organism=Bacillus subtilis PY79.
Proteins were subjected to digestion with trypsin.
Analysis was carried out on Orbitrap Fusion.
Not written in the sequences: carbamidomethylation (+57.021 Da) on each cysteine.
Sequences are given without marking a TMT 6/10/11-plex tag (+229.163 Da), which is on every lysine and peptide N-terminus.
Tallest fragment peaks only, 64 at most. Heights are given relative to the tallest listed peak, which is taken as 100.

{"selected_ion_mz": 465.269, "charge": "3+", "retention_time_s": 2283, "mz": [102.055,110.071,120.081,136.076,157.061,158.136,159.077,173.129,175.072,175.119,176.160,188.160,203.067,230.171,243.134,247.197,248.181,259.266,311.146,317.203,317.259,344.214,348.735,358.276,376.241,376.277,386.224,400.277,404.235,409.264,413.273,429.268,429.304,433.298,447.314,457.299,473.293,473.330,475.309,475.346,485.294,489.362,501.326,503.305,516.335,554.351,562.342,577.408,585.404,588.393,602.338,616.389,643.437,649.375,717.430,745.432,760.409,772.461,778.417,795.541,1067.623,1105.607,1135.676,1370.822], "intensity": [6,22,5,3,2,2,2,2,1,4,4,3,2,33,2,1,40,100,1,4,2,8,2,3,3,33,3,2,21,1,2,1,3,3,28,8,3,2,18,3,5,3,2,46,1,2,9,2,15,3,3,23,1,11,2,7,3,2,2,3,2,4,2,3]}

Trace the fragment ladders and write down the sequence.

The precursor appears at m/z 465.269 with charge 3+; its neutral mass is 1392.785 Da.

y ladder, read from the C-terminal end, beginning with water plus a proton (19.018):
y1 376.277: +357.259 = K(+229.16)
y2 447.314: +71.037 = A
y3 562.342: +115.028 = D
y4 649.375: +87.033 = S
y5 778.417: +129.042 = E
Gap from the last y ion to MH+: 615.38 = an unassigned stretch

The b ladder begins at 1.007 (a proton) and is read from the N-terminus:
b1 317.203: +316.196 = S with the terminal +229.16
b2 404.235: +87.032 = S
b3 503.305: +99.070 = V
b4 616.389: +113.084 = L/I
b5 745.432: +129.043 = E

matched_peptide = SSVLESDAK; calculated_mass = 1392.787 Da. These steps cannot tell L from I.

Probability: 99%
Peaks accounted for: immonium E at 102.055, tag ion at 230.171, b1 at 317.203, a2 at 376.241, y1 at 376.277, b2-H2O at 386.224, b2 at 404.235, y2-H2O at 429.304, y2 at 447.314, a3 at 475.309, b3-H2O at 485.294, b3 at 503.305, y3 at 562.342, a4 at 588.393, b4 at 616.389, y4 at 649.375, b5 at 745.432, y5-H2O at 760.409, y5 at 778.417